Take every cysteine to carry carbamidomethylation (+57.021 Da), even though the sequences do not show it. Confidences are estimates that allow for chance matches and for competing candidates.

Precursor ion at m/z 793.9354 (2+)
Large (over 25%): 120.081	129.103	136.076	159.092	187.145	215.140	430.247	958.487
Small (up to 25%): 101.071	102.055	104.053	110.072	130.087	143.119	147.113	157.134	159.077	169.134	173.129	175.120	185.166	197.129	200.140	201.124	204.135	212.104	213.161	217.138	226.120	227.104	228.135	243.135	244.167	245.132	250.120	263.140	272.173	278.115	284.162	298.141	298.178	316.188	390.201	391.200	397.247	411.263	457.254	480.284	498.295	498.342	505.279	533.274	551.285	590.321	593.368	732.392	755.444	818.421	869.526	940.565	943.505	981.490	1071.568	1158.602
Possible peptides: {"TLTLSLPEAATVADGK": "99%"}
Calculated monoisotopic mass: 1585.8563 Da
Precursor mass error: -0.0 ppm
Explained intensity: 39%
Annotation:
- y10, 958.487
- a2, 187.145
- b2, 215.140
- y1-H2O, 129.103
- b3-H2O, 298.178
- y1, 147.113
- y12, 1158.602
- b2-H2O, 197.129
- b3, 316.188
- b5-H2O, 498.295
- y6, 590.321
- y11, 1071.568
- y1-NH3, 130.087
- y2, 204.135
- b4-H2O, 411.263
- y4, 390.201
- internal PEA, 298.141
- E immonium, 102.055
- y8, 732.392

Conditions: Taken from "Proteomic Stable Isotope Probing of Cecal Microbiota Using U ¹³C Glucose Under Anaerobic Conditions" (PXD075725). Proteomic stable isotope probing was used to identify active members of mouse cecal microbiota that assimilate carbon from glucose. Cecal microbiota were incubated anaerobically in deoxygenated M9 medium with 100% U-13C glucose, and proteins were analysed by metaproteomics to measure 13C incorporation. Sample details: organism: mouse cecal microbiota; treatment: 100% U-13C glucose labelling; medium: deoxygenated M9 medium with 0.3 g/L sodium thioglycolate; setting: anaerobic incubation. The proteins underwent trypsin digestion. These are HCD spectra acquired on Orbitrap Fusion Lumos.